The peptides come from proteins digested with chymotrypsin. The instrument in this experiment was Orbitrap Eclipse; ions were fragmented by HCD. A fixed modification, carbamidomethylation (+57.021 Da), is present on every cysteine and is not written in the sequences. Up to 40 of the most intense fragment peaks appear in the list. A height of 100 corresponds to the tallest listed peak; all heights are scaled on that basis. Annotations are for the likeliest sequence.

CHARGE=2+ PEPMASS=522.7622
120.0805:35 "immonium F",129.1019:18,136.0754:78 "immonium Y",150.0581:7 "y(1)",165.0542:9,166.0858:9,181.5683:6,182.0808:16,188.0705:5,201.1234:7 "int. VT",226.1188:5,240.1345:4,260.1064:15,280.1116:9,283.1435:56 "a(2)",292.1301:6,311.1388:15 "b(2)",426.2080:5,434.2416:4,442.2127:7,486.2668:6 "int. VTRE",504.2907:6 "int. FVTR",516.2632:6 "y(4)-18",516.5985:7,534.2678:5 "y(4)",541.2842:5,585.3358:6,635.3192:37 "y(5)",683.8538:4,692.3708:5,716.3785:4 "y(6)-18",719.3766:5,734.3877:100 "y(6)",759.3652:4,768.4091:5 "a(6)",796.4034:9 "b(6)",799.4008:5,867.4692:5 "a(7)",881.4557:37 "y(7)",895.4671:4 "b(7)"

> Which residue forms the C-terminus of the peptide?
M, that is, methionine.

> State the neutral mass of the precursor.
Applying (m/z − 1.00728) × 2 yields 1043.510 Da.

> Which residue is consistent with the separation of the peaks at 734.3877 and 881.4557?
It works out to 147.0680, which fits phenylalanine (F) (residue mass 147.0684).

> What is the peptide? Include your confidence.
YFVTREVM
Confidence: 99%